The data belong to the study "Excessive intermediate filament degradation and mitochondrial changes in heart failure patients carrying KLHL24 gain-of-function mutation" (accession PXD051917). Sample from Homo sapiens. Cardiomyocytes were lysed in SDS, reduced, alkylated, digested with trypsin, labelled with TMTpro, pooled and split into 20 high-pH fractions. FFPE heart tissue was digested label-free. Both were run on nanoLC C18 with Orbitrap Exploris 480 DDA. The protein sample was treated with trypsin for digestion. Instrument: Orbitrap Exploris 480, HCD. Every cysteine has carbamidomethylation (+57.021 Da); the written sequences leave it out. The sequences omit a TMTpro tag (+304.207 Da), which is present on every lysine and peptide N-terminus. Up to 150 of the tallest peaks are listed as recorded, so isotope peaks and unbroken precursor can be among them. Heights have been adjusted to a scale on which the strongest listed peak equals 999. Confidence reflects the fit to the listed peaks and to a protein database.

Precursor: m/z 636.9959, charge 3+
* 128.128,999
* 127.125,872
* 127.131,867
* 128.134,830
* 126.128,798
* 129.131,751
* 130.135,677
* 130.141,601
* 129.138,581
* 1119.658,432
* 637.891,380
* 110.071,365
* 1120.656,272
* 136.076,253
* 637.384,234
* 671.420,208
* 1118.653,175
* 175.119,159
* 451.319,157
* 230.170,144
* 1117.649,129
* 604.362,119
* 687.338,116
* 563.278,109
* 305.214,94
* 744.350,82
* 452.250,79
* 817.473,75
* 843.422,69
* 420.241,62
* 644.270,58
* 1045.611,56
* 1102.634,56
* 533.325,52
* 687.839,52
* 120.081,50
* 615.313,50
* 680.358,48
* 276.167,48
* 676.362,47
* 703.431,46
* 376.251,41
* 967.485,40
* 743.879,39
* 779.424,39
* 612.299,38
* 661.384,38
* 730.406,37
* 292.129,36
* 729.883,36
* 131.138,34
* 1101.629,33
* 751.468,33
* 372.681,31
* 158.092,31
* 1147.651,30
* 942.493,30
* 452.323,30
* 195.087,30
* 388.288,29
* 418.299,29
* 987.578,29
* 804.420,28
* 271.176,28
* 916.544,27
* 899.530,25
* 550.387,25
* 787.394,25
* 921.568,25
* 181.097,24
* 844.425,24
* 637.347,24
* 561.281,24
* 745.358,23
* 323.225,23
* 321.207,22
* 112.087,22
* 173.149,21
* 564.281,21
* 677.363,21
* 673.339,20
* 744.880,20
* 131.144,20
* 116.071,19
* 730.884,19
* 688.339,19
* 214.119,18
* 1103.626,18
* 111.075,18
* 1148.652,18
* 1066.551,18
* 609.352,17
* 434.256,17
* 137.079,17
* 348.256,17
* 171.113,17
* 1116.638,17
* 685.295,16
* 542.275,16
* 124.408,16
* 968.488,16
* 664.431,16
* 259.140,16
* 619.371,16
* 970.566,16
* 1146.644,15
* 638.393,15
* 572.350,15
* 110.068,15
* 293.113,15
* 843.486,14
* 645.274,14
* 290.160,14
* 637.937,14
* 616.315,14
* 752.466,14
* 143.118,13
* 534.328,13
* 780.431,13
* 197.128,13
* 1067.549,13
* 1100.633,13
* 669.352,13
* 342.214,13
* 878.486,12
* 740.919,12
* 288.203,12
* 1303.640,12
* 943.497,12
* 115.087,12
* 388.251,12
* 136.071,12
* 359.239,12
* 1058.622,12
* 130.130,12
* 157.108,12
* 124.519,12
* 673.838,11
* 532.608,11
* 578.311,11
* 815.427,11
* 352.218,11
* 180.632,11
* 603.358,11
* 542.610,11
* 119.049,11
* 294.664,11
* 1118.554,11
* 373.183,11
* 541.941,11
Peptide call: M[+15.9949]YEVVYQIGTETR - almost certain, 99%
Modified residues: oxidation on M1
Backbone bonds with an ion: 10 of 12
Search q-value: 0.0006
From protein: Prenylcysteine oxidase 1 (PCYOX1, Q9UHG3)
Position in protein: 292-304
Precursor neutral mass: 1907.966 Da
Ions assigned: 128.128 (tag reporter); 127.125 (tag reporter); 127.131 (tag reporter); 128.134 (tag reporter); 126.128 (tag reporter); 129.131 (tag reporter); 130.135 (tag reporter); 130.141 (tag reporter); 129.138 (tag reporter); 136.076 (Imm-Y); 175.119 (y1); 563.278 (y5); 305.214 (tag ion); 744.350 (b3); 452.250 (b1); 843.422 (b4); 615.313 (b2); 680.358 (b3-CH4SO); 276.167 (y2); 676.362 (y6); 967.485 (y8); 779.424 (b4-CH4SO); 131.138 (tag reporter); 158.092 (y1-NH3); 942.493 (b5); 804.420 (y7); 787.394 (y7-NH3); 844.425 (b4 M+1); 745.358 (b3 M+1); 112.087 (Imm-R-NH3); 564.281 (y5 M+1); 677.363 (y6 M+1); 131.144 (tag reporter); 1066.551 (y9); 137.079 (Imm-Y M+1); 968.488 (y8 M+1); 259.140 (y2-NH3); 616.315 (b2 M+1); 780.431 (b4-CH4SO M+1); 1067.549 (y9 M+1); 943.497 (b5 M+1); 130.130 (tag reporter); 157.108 (y1-H2O); 815.427 (a4)
Further peaks fit a co-eluting peptide: ALDVNVALR (2+, m/z 637.89): 288.203 (y2); 359.239 (y3); 572.350 (y5); 604.362 (b3); 671.420 (y6); 703.431 (b4); 817.473 (b5); 899.530 (y8); 916.544 (b6); 987.578 (b7)